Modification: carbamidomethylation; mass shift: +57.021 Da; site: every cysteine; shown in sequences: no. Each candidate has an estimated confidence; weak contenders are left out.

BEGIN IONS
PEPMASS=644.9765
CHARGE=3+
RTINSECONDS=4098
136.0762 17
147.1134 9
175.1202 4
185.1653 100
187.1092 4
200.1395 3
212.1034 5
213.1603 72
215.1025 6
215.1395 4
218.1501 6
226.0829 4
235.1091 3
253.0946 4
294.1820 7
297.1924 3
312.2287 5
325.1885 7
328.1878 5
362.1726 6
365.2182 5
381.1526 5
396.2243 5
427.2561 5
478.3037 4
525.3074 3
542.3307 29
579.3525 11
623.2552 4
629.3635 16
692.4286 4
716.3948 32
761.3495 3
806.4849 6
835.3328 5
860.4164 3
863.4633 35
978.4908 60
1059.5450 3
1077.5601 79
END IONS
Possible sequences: {"NQGAHDPDYENITLAFK": 0.90}
Modified residues: none | Chemical formula: C85H125N23O29 | Explained intensity: 13% | Organism: Homo sapiens
Interpreted peaks: imm(Y) at 136.0762 | y1 at 147.1134 | b2-NH3 at 226.0829 | y2 at 294.1820 | y3 at 365.2182 | y4 at 478.3037 | y5 at 579.3525 | b6 at 623.2552 | y6 at 692.4286 | y7 at 806.4849 | b8 at 835.3328
Likely interfering peptide: VIVDFSSPNIAK, 2+, precursor 645.36. Ions: b2 at 213.1603 | y2 at 218.1501 | b3 at 312.2287 | b4 at 427.2561 | y5 at 542.3307 | y6 at 629.3635 | y7 at 716.3948 | y8 at 863.4633 | y9 at 978.4908 | y10 at 1077.5601

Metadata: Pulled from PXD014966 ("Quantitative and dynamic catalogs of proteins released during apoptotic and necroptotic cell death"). The sample analysed here came from Homo sapiens. Sample conditions: time: 3 h; method: label-free. Digestion was done with trypsin. Fragmentation: HCD.